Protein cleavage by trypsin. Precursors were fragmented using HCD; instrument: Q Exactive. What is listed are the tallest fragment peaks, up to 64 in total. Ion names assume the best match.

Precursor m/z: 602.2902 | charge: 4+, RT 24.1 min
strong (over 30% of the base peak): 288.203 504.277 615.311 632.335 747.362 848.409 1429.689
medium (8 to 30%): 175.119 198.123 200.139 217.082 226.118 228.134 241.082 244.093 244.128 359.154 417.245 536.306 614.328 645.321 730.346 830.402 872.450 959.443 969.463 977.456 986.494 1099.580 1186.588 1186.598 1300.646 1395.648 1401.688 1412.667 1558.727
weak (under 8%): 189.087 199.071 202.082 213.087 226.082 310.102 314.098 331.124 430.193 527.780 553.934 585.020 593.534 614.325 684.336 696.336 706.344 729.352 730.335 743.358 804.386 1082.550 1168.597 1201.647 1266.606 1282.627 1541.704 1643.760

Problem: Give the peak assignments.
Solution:
| m/z | ion |
|---|---|
| 175.119 | y1 |
| 189.087 | internal TD-CO |
| 199.071 | internal TD-H2O |
| 200.139 | internal NL-CO |
| 202.082 | internal SN |
| 217.082 | internal TD |
| 226.082 | internal NE-H2O |
| 226.118 | b2-H2O |
| 228.134 | internal NL |
| 244.093 | internal NE |
| 244.128 | b2 |
| 288.203 | y2 |
| 331.124 | internal SNE |
| 359.154 | b3 |
| 417.245 | y3 |
| 430.193 | b4 |
| 504.277 | y4 |
| 553.934 | b15 3+ |
| 614.325 | y5-H2O |
| 615.311 | y5-NH3 |
| 632.335 | y5 |
| 645.321 | b6 |
| 706.344 | b13-H2O 2+ |
| 729.352 | y6-H2O |
| 730.335 | y6-NH3 |
| 747.362 | y6 |
| 830.402 | b15 2+ |
| 848.409 | y7 |
| 872.450 | b8 |
| 959.443 | y8-H2O |
| 969.463 | b9-NH3 |
| 977.456 | y8 |
| 986.494 | b9 |
| 1082.550 | b10-NH3 |
| 1099.580 | b10 |
| 1168.597 | b11-H2O |
| 1186.598 | b11 |
| 1282.627 | b12-H2O |
| 1300.646 | b12 |
| 1401.688 | a13 |
| 1412.667 | b13-NH3 |
| 1429.689 | b13 |
| 1541.704 | b14-NH3 |
| 1558.727 | b14 |

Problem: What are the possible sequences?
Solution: N[Deamidated]KDASKNLNLSNEETDQSEIR
Chance of being right: 90%
Other possibilities: none close

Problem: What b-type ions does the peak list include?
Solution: b2, b3, b4, b6, b8, b9, b10, b11, b12, b13, b14 and b15.

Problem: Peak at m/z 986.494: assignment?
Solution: At m/z 986.494 the ion is b9, which denotes the first 9 residues (NKDASKNLN), charge 1+.

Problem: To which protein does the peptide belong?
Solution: Partner and localizer of BRCA2 (PALB2, Q86YC2), residues 444 to 464.

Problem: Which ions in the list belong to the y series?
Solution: y1, y2, y3, y4, y5, y6, y7 and y8.